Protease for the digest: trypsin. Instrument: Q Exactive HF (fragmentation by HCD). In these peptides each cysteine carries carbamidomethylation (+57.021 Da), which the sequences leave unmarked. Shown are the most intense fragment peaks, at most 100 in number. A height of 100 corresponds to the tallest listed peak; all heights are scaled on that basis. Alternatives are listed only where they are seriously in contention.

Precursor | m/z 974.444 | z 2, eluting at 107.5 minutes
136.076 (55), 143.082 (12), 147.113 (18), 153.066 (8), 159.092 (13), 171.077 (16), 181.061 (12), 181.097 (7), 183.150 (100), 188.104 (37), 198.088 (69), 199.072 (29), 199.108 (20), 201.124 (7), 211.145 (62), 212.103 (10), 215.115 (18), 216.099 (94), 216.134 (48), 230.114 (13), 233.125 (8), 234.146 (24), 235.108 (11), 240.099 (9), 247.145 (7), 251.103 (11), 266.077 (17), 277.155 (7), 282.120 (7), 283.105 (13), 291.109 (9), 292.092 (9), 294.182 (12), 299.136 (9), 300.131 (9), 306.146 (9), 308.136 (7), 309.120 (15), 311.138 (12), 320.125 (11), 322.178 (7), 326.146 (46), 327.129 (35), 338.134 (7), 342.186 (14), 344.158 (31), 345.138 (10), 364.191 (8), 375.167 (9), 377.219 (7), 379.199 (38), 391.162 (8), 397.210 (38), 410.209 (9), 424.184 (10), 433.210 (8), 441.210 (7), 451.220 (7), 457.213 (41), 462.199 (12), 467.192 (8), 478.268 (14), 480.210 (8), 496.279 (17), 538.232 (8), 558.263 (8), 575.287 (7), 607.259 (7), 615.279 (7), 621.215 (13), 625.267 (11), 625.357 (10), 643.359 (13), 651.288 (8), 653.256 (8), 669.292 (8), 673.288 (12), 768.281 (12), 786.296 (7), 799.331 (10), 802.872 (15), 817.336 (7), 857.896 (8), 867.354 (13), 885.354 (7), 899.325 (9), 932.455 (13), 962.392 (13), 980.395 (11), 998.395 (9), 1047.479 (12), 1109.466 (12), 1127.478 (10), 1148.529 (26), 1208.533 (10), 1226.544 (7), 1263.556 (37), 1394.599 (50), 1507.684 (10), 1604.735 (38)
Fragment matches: none
Peptide call: no reliable match